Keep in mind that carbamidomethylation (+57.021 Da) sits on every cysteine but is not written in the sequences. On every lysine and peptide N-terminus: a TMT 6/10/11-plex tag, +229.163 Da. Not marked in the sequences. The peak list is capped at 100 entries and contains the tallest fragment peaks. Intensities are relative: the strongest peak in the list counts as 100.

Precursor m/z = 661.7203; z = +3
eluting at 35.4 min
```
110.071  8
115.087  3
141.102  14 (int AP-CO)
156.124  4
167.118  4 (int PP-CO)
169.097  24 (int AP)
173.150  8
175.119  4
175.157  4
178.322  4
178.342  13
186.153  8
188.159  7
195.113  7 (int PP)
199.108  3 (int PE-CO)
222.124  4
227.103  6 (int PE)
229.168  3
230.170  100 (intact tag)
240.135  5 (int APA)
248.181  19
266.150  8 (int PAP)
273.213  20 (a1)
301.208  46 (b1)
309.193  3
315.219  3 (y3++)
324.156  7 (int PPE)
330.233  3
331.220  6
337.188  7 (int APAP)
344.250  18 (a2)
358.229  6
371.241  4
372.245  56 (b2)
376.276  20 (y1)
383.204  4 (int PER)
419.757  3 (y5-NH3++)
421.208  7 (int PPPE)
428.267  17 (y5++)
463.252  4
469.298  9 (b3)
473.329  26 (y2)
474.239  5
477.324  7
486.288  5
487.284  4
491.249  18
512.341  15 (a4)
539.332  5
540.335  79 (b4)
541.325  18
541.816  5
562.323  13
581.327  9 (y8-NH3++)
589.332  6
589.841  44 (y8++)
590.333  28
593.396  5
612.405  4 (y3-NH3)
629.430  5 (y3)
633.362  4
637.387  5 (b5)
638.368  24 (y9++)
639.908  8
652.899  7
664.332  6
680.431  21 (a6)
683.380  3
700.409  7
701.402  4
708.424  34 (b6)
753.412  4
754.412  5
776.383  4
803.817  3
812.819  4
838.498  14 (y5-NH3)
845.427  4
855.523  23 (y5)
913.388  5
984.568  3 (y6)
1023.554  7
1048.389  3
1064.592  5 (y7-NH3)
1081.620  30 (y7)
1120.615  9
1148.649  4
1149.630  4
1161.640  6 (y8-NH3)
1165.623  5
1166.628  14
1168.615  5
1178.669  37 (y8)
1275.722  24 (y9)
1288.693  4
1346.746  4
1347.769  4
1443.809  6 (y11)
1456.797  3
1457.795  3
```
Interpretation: AAPAPAPPPEPERPK (99%)
Modified residues: only the fixed ones | Calculated mass: 1982.1355 Da | Precursor mass error: +1.8 ppm | Backbone bonds with an ion: 13 of 14 | From protein: Myosin light chain 3 (MYL3, P08590) | Observed mass: 1982.139 Da

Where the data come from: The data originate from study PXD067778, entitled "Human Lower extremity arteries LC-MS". Sample source (organism): Homo sapiens. Protease: trypsin. Acquired on TripleTOF 5600 with HCD.